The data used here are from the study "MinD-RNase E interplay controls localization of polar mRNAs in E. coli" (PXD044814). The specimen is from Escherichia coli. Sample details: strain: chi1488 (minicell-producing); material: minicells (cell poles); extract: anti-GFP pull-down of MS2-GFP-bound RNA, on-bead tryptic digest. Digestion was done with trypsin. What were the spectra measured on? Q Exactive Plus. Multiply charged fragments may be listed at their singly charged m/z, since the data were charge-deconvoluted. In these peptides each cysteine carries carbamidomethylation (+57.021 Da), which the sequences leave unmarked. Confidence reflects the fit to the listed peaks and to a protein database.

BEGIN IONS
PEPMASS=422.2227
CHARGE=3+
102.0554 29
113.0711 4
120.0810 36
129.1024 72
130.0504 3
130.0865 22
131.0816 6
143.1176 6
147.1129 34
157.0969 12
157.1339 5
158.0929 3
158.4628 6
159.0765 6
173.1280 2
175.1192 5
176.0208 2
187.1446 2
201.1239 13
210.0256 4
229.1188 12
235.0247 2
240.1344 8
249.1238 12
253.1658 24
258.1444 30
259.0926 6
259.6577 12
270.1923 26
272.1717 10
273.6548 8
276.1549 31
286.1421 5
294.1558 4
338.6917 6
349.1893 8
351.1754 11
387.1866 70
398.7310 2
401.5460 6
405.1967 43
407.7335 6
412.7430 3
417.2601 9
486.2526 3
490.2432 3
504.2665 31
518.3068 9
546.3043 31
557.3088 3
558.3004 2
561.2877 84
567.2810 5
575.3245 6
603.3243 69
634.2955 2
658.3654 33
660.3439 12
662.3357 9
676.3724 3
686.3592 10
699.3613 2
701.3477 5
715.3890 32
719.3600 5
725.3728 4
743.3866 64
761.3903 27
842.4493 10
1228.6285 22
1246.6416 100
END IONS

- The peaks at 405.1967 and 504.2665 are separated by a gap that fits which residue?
  For a gap of 99.0698, the match is valine (V), with residue mass 99.0684.

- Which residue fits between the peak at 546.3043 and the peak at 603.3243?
  The interval measures 57.0200 and matches glycine (G), residue mass 57.0215.

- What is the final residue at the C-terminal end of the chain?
  It is lysine (K).

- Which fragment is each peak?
  147.11 y1 +K, 276.15 y2 +E, 405.20 y3 +E, 504.27 y4 +V, 561.29 y5 +G, 662.34 y6 +T, 719.36 y7 +G, 270.19 b2 +LR, 417.26 b3 +F, 546.30 b4 +E, 273.65 b4^2, 603.32 b5 +G, 761.39 b7 +TG, 129.10 y1-18, 130.09 y1-17, 258.14 y2-18, 387.19 y3-18, 486.25 y4-18, 701.35 y7-18, 351.18 y7-18^2, 567.28 y10-18^2, 253.17 b2-17, 686.36 b6-18, 743.39 b7-18, 842.45 b8-18, 518.31 a4, 131.08 internal GT-28, 157.10 internal GV, 159.08 internal GT, 201.12 internal VE-28, 229.12 internal VE, 259.09 internal EE, 286.14 internal GVE, 490.24 internal RFEG, 102.06 imm(E), 120.08 imm(F)

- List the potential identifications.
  {"LRFEGTGVEEK": 0.99}

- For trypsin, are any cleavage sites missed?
  1, namely after R2.

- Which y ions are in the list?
  y1, y2, y3, y4, y5, y6 and y7.

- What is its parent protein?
  GDP-mannose 4,6-dehydratase (gmd, P0AC90), residues 274 to 284.